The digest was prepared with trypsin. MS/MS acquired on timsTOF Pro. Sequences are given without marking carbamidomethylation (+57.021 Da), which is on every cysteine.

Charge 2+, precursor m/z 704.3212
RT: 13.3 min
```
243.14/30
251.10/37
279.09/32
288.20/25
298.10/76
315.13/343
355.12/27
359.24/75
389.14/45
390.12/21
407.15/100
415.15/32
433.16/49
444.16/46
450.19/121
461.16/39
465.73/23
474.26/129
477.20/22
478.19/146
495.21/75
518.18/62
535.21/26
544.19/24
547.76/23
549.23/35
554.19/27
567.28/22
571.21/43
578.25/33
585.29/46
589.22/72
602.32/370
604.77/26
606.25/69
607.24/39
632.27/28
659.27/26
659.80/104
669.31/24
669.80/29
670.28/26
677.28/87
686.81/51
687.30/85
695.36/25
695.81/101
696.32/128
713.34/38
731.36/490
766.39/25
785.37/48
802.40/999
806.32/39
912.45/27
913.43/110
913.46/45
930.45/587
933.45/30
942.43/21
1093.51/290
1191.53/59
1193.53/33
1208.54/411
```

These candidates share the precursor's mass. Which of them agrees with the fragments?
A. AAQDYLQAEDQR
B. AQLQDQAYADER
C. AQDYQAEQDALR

Answer: C
b and y ions with a match: 1 for A, 2 for B and 16 for C.

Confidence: 99%
Explained peaks: 802.40 = y7+; 930.45 = y8+; 731.36 = y6+; 1208.54 = y10+; 602.32 = y5+; 315.13 = b3+; 1093.51 = y9+; 478.19 = b4+; 474.26 = y4+; 696.32 = precursor-NH3++ M+1; 450.19 = a4+; 913.43 = y8-NH3+; 659.80 = y11-H2O++; 695.81 = precursor-NH3++; 407.15 = int(QDY); 677.28 = b6+; 298.10 = b3-NH3+; 359.24 = y3+; 589.22 = b5-NH3+; 606.25 = b5+; 1191.53 = y10-NH3+; 785.37 = y7-NH3+; 585.29 = y5-NH3+; 444.16 = int(AEQD); 461.16 = b4-NH3+; 806.32 = b7+; 251.10 = int(DY-CO); 578.25 = a5+; 279.09 = int(DY); 912.45 = y8-H2O+; 535.21 = int(QDYQ); 604.77 = y10++; 659.27 = b6-H2O+; 288.20 = y2+; 465.73 = y8++